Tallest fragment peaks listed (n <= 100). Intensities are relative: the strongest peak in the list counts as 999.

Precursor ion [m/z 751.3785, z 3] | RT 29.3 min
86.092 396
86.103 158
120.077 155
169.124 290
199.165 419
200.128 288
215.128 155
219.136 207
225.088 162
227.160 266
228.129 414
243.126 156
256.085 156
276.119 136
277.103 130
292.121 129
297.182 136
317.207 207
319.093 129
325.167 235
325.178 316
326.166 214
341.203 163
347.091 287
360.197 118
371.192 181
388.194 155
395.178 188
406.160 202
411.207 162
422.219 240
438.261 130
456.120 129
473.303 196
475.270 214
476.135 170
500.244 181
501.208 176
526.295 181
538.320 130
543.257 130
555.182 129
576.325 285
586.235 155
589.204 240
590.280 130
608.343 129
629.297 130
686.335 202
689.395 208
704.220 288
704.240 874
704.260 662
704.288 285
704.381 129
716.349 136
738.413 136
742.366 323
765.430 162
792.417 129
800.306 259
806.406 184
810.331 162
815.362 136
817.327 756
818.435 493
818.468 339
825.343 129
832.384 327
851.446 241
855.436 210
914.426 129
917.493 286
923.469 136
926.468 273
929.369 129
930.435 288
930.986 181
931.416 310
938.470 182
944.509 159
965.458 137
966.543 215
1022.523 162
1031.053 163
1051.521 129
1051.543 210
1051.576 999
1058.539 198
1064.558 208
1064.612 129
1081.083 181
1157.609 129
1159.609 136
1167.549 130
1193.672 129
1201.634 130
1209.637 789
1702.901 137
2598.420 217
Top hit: (+57.02)-C(+57.02)EELDLIISAPVLLEEHSK
Estimated confidence: 55%
Not ruled out: C(+57.02)E(+57.02)ELDLIISAPVLLEEHSK (confidence 10%); C(+57.02)EE(+57.02)LDLIISAPVLLEEHSK (confidence 5%); none of these (confidence 30%)
Too few site-determining ions to place the modification firmly.
Neutral mass: 2251.114 Da
Annotated peaks (top candidate): 476.14 is b3+, 500.24 is y4+, 526.30 is y9++, 629.30 is y5+, 704.26 is b5+, 742.37 is y6+, 817.33 is b6+, 930.44 is b7+, 944.51 is y17-H2O++, 1051.58 is y9+, 1209.64 is y11+

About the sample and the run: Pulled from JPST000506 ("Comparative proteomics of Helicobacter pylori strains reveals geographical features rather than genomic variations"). The sample: organism: Helicobacter pylori. For digestion, trypsin was used.